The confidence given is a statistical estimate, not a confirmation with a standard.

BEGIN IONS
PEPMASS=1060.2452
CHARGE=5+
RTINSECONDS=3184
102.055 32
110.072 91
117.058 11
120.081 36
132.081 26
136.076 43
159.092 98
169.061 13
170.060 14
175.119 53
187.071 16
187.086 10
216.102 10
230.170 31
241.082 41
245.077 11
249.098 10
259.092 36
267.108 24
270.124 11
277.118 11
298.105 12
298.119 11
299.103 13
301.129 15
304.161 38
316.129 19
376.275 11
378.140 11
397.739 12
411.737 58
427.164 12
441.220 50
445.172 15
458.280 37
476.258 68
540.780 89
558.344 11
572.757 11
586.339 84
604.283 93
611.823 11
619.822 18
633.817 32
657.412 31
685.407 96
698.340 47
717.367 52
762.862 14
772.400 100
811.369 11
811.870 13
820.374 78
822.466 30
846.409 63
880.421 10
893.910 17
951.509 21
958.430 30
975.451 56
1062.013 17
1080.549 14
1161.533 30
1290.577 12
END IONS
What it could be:
1) [TMT6plex]-K[Succinyl]QVHEEWEEDFEEGQEYYEREEGYDEGEEEWEEIYHER, 90%
Elemental formula: C229[13C]4H315N54[15N]O88
Monoisotopic mass: 5296.1969 Da
Precursor error: -1.4 ppm
Matched intensity: 86%
Cleavages seen: 21 of 37
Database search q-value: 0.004
Observed mass: 5296.190 Da
Residues the ladder does not order: E13-E29
Peak labels: 102.055: imm. E; 110.072: imm. H; 120.081: imm. F; 136.076: imm. Y; 159.092: imm. W; 169.061: internal-EG-H2O; 175.119: y1; 187.071: internal-EG; 230.170: cleaved tag; 241.082: internal-EE-H2O; 245.077: internal-ED; 249.098: internal-HE-H2O; 259.092: internal-EE; 267.108: internal-HE; 277.118: internal-FE; 298.119: internal-EW-H2O; 301.129: internal-YH; 304.161: y2; 316.129: internal-EW; 411.737: b4^2; 427.164: internal-EEW-H2O; 441.220: y3; 445.172: internal-EEW; 458.280: b1; 476.258: b5^2; 540.780: b6^2; 558.344: a2; 572.757: y8-NH3^2; 586.339: b2; 604.283: y4; 633.817: b7^2; 657.412: a3; 685.407: b3; 698.340: b8^2; 717.367: y5; 762.862: b9^2; 811.369: b10-H2O^2; 811.870: b10-H2O^2 isotope; 820.374: b10^2; 822.466: b4; 846.409: y6; 893.910: b11^2; 951.509: b5; 958.430: b12^2; 975.451: y7; 1080.549: b6; 1161.533: y8; 1290.577: y9

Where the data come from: Sample from Mus musculus. Muscle cryosections lysed in SDS, filter-aided digestion with trypsin, TMT10plex labelling, IPG-IEF pH 3.7-4.9 peptide fractionation; nanoLC C18 with DMSO/formic acid gradient, Q Exactive data-dependent top-5 HCD. Peptides were produced with trypsin as the protease. The spectra come from Q Exactive, and fragmentation was by HCD.